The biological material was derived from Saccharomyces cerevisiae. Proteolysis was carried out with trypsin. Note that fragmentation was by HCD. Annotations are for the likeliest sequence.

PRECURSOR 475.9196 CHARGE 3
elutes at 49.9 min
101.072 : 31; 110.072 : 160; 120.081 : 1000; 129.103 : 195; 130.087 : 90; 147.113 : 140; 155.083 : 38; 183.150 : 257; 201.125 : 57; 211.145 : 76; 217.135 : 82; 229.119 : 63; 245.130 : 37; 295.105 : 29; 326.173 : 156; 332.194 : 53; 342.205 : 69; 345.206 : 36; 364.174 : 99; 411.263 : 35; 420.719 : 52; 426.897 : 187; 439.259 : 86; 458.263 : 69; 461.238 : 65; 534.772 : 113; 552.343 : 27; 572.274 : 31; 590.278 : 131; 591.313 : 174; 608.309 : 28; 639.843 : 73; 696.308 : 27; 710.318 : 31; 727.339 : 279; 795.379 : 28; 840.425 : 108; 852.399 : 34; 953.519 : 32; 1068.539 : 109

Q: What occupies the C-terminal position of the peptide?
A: It is lysine (K).

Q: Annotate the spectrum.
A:
- 120.081: immonium F
- 727.339: y6
- 183.150: internal-PL-CO
- 129.103: y1-H2O
- 426.897: y11^3
- 591.313: y10^2
- 110.072: immonium H
- 326.173: internal-PLD
- 147.113: y1
- 590.278: y5
- 534.772: y9^2
- 1068.539: y9
- 840.425: y7
- 364.174: y6^2
- 130.087: y1-NH3
- 439.259: internal-PLDL
- 217.135: a2
- 211.145: internal-PL
- 639.843: y11^2
- 342.205: internal-LDL
- 461.238: y4
- 229.119: internal-LD
- 201.125: internal-LD-CO
- 332.194: y3
- 420.719: y7^2
- 245.130: b2
- 953.519: y8
- 101.072: immonium Q
- 572.274: y5-H2O
- 710.318: y6-NH3
- 552.343: internal-PLDLI

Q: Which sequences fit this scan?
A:
1. FPLDLIHEEGQK | 0.99